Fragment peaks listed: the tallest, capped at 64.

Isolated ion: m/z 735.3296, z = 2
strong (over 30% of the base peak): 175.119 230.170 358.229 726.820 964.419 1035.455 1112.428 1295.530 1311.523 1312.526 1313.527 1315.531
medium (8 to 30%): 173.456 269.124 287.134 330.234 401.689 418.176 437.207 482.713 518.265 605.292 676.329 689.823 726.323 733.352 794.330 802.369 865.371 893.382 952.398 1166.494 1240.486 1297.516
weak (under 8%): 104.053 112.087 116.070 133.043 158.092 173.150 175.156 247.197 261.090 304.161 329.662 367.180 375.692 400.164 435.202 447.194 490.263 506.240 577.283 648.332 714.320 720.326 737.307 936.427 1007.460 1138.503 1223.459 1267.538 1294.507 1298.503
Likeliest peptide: [+229.1629]-QC[+57.0215]SAGC[+57.0215]AAMER
Assignment confidence: 99%
PTMs: a TMT 6/10/11-plex tag on the N-terminus, carbamidomethylation on C2 and carbamidomethylation on C6
Elemental formula: C53[13C]4H97N18[15N]O20S3
Calculated monoisotopic mass: 1468.6424 Da
Precursor mass error: +1.5 ppm
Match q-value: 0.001
Protein: Lymphocyte antigen 6K (LY6K, Q17RY6)
Position in protein: 84-94
Protein's organism: Homo sapiens
Measured neutral mass: 1468.645 Da
Stretches of unproven order: none
Matched peaks: 1112.428 is y(10) | 175.119 is y(1) | 1035.455 is b(8) | 230.170 is whole tag | 358.229 is b(1) | 1295.530 is b(10) | 726.820 is precursor-NH3++ | 964.419 is b(7) | 952.398 is y(9) | 893.382 is b(6) | 1166.494 is b(9) | 865.371 is y(8) | 330.234 is a(1) | 794.330 is y(7) | 676.329 is b(4) | 733.352 is b(5) | 418.176 is y(3)-NH3 | 605.292 is b(3) | 518.265 is b(2) | 287.134 is y(2)-NH3 | 726.323 is precursor-H2O++ | 936.427 is a(7) | 490.263 is a(2) | 104.053 is M immonium | 112.087 is R-NH3 immonium | 1267.538 is a(10) | 648.332 is a(4) | 435.202 is y(3) | 304.161 is y(2) | 737.307 is y(6) | 261.090 is int. ME | 133.043 is C(cam) immonium | 506.240 is y(4) | 158.092 is y(1)-NH3 | 1138.503 is a(9) | 1007.460 is a(8)

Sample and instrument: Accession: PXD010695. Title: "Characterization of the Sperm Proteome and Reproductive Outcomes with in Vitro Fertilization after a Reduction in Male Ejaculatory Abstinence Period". Sampled organism(s): Homo sapiens. Experimental condition: material: sperm from semen; clinical group: normal. The proteins had been digested by trypsin. Precursors were fragmented using HCD; instrument: Orbitrap Fusion.